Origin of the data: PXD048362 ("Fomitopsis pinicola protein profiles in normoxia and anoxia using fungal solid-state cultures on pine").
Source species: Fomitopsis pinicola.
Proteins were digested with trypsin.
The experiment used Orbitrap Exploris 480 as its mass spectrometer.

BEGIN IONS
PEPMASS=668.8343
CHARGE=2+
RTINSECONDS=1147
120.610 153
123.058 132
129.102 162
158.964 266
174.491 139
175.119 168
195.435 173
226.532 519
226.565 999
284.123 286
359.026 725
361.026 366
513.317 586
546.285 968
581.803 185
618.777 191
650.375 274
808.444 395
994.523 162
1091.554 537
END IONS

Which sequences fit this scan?
SSAPDASAHPAVAR
Probability: 99%
Next best: none in contention

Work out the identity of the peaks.
ion	m/z
y11^2+	546.285
y5	513.317
y11	1091.554
y8	808.444
int(APD)	284.123
y6	650.375
y12^2+	581.803
y1	175.119

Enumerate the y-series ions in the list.
y1, y5, y6, y8, y11 and y12.